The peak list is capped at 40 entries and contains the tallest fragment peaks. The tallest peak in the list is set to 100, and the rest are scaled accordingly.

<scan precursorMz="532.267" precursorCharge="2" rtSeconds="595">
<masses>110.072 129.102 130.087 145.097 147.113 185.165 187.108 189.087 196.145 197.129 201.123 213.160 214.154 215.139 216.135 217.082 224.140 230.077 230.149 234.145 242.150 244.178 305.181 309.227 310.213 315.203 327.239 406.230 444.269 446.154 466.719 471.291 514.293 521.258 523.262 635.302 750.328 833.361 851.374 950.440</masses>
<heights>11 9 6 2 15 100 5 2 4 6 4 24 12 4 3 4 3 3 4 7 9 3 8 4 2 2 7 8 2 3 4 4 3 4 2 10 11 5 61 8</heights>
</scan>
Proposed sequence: LVTDNDTASK (confidence 99%)
Mods: none
Chemical formula: C43H74N12O19
Theoretical neutral mass: 1062.5193 Da
Explained intensity: 78%
Bond coverage: 9 of 9
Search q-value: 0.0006
Neutral mass: 1062.519 Da
Interpreted peaks:
185.165,a2
851.374,y8
213.160,b2
147.113,y1
750.328,y7
635.302,y6
129.102,y1-H2O
406.230,y4
305.181,y3
950.440,y9
234.145,y2
130.087,y1-NH3
833.361,y8-H2O
217.082,int(TD)
201.123,int(VT)
521.258,y5
466.719,y9-H2O^2+
446.154,int(TDND)
230.077,int(DN)
216.135,y2-H2O
189.087,int(TD-CO)
523.262,prec-H2O^2+

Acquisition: Proteins were cut into peptides with trypsin. The fragmentation method was HCD, and the measurements were made on Q Exactive HF.